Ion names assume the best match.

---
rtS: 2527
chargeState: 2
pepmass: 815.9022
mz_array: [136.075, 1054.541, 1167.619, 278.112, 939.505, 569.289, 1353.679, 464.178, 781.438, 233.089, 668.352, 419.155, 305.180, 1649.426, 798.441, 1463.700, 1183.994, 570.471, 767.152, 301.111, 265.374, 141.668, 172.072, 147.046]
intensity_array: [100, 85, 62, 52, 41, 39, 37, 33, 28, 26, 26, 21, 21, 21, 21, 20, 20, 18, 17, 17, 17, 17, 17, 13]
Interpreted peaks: 136.075: imm(Y); 172.072: internal-NG; 278.112: b2; 301.111: internal-NGE; 305.180: y3; 464.178: b4; 569.289: y5; 668.352: y6; 781.438: y7; 939.505: y9; 1054.541: y10; 1167.619: y11; 1353.679: y13
Best hit: YNGEIDSALVTYASK (confidence 0.99)
PTMs: none
Calculated monoisotopic mass: 1629.7886 Da
Precursor error: +0.8 ppm
Share of listed intensity explained: 73%
Bonds covered: 8 of 14
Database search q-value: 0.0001
Protein's organism: Caenorhabditis elegans
Observed mass: 1629.790 Da
Order not shown by the fragments: Y1-N2, G3-E4, S7-A8, T11-Y12, A13-K15

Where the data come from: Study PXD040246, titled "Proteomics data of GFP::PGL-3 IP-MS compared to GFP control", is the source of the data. Material from Caenorhabditis elegans was analysed. Sample conditions: material: embryos; treatment: heat stress (26 °C); extract: GFP-Trap immunoprecipitation. The protease used was trypsin. Note that the data were acquired on Orbitrap Exploris 480 with HCD fragmentation.